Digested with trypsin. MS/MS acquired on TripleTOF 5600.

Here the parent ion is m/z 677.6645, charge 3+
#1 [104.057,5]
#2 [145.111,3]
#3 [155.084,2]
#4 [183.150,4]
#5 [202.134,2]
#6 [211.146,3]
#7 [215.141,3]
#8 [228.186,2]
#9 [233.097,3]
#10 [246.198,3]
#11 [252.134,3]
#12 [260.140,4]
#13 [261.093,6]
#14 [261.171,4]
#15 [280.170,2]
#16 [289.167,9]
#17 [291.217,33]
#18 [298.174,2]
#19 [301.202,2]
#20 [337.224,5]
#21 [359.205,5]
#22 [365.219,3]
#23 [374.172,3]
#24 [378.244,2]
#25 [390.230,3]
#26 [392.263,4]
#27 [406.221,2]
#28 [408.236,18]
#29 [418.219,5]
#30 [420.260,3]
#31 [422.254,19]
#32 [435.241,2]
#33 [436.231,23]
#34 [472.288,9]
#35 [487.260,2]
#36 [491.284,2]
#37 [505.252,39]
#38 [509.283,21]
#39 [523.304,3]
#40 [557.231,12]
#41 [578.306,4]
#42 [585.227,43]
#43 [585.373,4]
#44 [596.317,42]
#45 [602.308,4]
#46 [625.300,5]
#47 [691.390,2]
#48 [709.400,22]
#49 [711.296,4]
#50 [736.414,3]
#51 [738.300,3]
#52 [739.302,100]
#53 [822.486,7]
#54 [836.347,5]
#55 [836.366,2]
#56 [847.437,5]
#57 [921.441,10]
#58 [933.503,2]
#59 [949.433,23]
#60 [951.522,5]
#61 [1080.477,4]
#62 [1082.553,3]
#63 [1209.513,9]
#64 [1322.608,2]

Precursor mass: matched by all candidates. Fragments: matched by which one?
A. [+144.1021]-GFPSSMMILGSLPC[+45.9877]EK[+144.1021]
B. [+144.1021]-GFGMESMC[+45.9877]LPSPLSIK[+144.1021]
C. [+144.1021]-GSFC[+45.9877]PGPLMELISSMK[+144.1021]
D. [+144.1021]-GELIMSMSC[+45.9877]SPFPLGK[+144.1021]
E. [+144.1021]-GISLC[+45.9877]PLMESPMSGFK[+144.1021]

The answer is C. Matched b and y ions per candidate: 3 for A, 3 for B, 18 for C, 2 for D and 2 for E.

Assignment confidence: 0.99
Assigned peaks: 202.134 -> b(1) | 252.134 -> PGP internal | 261.171 -> a(2) | 289.167 -> b(2) | 291.217 -> y(1) | 365.219 -> PGPL internal | 374.172 -> LME internal | 408.236 -> a(3) | 418.219 -> b(3)-H2O | 422.254 -> y(2) | 436.231 -> b(3) | 487.260 -> LMEL internal | 491.284 -> y(3)-H2O | 509.283 -> y(3) | 557.231 -> a(4) | 578.306 -> y(4)-H2O | 585.227 -> b(4) | 596.317 -> y(4) | 625.300 -> PGPLME internal | 691.390 -> y(5)-H2O | 709.400 -> y(5) | 739.302 -> b(6) | 822.486 -> y(6) | 836.347 -> b(7) | 921.441 -> a(8) | 933.503 -> y(7)-H2O | 949.433 -> b(8) | 951.522 -> y(7) | 1080.477 -> b(9) | 1082.553 -> y(8) | 1209.513 -> b(10) | 1322.608 -> b(11)